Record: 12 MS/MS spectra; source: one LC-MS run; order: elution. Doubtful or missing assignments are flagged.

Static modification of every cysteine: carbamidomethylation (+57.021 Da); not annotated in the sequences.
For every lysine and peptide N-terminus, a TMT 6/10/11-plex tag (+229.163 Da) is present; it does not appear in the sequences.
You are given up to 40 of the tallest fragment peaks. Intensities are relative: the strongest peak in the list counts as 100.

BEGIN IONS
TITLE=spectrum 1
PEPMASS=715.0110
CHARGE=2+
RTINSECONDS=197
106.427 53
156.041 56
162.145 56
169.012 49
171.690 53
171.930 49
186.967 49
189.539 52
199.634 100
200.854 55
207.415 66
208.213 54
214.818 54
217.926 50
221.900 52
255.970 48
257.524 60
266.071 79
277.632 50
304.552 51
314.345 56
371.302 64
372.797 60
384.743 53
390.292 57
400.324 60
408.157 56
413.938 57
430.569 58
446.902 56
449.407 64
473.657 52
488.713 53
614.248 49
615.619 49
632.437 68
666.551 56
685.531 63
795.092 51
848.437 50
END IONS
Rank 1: none found

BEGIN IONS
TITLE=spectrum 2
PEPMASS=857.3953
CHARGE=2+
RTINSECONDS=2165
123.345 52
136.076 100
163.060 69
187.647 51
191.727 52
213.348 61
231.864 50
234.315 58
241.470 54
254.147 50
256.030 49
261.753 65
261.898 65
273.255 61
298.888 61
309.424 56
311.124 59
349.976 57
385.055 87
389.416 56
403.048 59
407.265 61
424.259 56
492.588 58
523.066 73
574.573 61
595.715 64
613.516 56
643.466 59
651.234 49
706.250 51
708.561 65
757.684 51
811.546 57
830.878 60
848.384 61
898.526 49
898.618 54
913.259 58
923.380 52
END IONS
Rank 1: unassigned

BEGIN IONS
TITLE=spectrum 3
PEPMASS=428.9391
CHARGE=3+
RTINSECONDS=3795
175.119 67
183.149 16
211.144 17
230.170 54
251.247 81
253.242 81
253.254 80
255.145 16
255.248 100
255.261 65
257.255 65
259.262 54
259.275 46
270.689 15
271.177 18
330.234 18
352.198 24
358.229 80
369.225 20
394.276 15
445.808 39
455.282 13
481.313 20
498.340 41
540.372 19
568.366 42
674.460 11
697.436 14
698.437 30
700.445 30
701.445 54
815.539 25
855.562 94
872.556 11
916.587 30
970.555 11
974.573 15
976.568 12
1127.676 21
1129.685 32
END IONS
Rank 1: DKITPPR (uncertain)
Explained peaks:
m/z 175.119: y1
m/z 230.170: whole tag
m/z 916.587: b4
m/z 815.539: b3
m/z 352.198: y3-NH3
m/z 369.225: y3
m/z 255.145: y2-NH3
m/z 674.460: a2

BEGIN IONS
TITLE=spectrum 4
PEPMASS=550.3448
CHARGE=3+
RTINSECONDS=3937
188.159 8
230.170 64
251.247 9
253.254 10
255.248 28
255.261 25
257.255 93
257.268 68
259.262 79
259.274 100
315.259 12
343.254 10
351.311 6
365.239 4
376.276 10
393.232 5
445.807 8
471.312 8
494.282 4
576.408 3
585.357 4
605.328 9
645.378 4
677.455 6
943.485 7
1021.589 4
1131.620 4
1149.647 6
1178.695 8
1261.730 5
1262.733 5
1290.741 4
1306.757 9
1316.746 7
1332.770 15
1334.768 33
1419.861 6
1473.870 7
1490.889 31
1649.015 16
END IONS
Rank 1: LQNETKTK (uncertain)
Explained peaks:
m/z 230.170: whole tag
m/z 1649.015: p
m/z 315.259: a1
m/z 343.254: b1
m/z 376.276: y1
m/z 1306.757: y7
m/z 471.312: b2
m/z 585.357: b3
m/z 645.378: y7-NH3 2+

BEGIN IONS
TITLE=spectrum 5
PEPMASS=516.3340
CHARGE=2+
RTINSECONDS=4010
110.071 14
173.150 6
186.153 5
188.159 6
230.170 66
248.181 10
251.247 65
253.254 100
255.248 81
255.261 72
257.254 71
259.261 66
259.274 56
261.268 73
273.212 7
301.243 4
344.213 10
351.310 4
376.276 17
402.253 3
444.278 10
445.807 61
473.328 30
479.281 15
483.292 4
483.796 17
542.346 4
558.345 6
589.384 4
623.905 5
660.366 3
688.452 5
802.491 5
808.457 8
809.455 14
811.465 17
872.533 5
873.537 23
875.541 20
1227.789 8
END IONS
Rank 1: unknown

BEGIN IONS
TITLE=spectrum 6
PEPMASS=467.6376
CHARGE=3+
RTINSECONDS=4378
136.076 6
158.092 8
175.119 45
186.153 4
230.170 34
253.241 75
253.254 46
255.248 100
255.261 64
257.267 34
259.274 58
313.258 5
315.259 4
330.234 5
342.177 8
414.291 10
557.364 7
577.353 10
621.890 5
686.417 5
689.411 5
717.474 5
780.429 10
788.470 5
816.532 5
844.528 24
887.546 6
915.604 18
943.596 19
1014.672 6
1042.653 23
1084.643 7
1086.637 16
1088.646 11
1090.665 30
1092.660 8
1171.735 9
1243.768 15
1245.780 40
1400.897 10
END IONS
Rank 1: QKEVVALR (probable)
Modifications: only the fixed ones | Calculated mass: 1399.8917 Da | Protein match: Citrate synthase (MGAL_10B048303, A0A8B6C153)
Explained peaks:
m/z 175.119: y1
m/z 230.170: whole tag
m/z 844.528: b3
m/z 1042.653: b5
m/z 943.596: b4
m/z 915.604: a4
m/z 1400.897: p
m/z 158.092: y1-NH3
m/z 1014.672: a5
m/z 686.417: y6
m/z 816.532: a3
m/z 330.234: a1

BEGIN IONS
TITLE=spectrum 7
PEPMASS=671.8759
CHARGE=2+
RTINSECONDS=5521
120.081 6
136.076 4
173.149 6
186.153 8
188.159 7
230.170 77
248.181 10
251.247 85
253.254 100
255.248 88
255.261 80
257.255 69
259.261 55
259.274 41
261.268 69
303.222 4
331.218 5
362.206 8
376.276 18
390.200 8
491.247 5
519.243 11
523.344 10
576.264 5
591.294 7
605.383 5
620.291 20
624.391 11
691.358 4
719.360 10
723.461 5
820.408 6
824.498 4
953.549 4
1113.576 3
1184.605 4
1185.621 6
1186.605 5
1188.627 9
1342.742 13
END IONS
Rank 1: CETVTFK (probable)
Modifications: only the fixed ones | Calculated mass: 1341.7368 Da | Protein match: Uncharacterized protein (MGAL_10B045566, A0A8B6FZ61)
Explained peaks:
m/z 230.170: whole tag
m/z 620.291: b3
m/z 376.276: y1
m/z 1342.742: p
m/z 519.243: b2
m/z 624.391: y3
m/z 719.360: b4
m/z 523.344: y2
m/z 390.200: b1
m/z 362.206: a1
m/z 120.081: imm. F
m/z 820.408: b5
m/z 491.247: a2
m/z 723.461: y4
m/z 953.549: y6

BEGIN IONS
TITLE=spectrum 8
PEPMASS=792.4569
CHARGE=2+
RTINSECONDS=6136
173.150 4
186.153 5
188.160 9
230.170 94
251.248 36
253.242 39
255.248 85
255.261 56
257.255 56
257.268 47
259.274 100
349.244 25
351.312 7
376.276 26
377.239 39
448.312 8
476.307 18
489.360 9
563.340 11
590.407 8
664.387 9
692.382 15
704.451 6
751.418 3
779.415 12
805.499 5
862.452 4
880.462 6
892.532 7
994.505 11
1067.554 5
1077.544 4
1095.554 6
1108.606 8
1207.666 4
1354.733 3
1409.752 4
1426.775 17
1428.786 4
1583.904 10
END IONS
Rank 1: FPCVFNTLK (favoured)
Explained peaks:
m/z 230.170: whole tag
m/z 377.239: b1
m/z 376.276: y1
m/z 349.244: a1
m/z 994.505: b6
m/z 1583.904: p
m/z 489.360: y2
m/z 590.407: y3
m/z 880.462: b5
m/z 1095.554: b7
m/z 704.451: y4
m/z 1067.554: a7
m/z 1207.666: y8
m/z 862.452: b5-H2O
m/z 1077.544: b7-H2O

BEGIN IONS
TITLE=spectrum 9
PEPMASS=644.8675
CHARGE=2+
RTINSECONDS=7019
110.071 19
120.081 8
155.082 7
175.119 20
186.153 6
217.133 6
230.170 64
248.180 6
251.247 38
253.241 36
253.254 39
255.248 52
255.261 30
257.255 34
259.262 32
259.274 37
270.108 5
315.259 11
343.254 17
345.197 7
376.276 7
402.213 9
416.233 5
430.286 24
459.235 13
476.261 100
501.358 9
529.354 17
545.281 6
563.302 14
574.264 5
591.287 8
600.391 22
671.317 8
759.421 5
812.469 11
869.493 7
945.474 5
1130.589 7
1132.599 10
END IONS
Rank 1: unknown

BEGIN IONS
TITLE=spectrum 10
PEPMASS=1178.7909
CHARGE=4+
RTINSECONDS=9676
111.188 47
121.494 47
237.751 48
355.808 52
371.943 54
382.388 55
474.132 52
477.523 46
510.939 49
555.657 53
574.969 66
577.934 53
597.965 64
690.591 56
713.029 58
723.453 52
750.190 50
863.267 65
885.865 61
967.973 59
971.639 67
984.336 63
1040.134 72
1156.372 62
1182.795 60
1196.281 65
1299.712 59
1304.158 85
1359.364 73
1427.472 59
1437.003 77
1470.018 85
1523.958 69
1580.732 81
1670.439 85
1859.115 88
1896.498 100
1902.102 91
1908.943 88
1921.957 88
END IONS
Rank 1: HPTM[+15.9949]TPCEYFAEM[+15.9949]SPLFCTTDVPFDLIGDHMQDHVRR (outside chance) / HPTM[+15.9949]TPCEYFAEMSPLFCTTDVPFDLIGDHM[+15.9949]QDHVRR (outside chance) / HPTMTPCEYFAEM[+15.9949]SPLFCTTDVPFDLIGDHM[+15.9949]QDHVRR (outside chance)
The site of the modification is ambiguous.
Explained peaks for the first candidate:
m/z 1580.732: b11
m/z 967.973: y16 2+

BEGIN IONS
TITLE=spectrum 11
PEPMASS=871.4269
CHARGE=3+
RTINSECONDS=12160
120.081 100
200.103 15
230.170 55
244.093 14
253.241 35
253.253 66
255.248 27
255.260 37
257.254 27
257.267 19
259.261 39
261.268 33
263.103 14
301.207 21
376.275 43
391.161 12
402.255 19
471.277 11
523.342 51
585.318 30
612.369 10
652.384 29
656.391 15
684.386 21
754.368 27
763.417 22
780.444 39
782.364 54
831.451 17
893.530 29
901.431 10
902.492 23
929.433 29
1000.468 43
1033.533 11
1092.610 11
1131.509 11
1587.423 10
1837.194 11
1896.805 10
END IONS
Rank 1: AECEGHEPM[+15.9949]FNALTQEFK (uncertain)
Explained peaks:
m/z 120.081: imm. F
m/z 230.170: whole tag
m/z 523.342: y2
m/z 376.275: y1
m/z 780.444: y4
m/z 652.384: y3
m/z 763.417: y4-NH3
m/z 301.207: b1
m/z 402.255: a2

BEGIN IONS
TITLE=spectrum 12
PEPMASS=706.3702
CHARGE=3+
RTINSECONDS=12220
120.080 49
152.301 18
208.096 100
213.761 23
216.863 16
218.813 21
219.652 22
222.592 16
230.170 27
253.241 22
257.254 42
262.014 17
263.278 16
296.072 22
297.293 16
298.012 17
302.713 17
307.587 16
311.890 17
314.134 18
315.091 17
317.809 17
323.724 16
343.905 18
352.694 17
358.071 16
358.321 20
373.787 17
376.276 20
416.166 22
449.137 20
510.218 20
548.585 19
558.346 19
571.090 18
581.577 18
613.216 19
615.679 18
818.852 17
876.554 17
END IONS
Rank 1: no peptide assigned

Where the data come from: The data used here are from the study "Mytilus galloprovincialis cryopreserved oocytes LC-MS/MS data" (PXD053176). Derived from Mytilus galloprovincialis. Conditions of this sample: material: oocytes; multiplexed conditions: seawater control, DMSO 1.5 M, ethylene glycol 1.5 M, each cryoprotectant with flash freezing or monitored slow freezing; fraction: 5. Proteolytic enzyme: trypsin. What were the spectra measured on? LTQ Orbitrap Elite.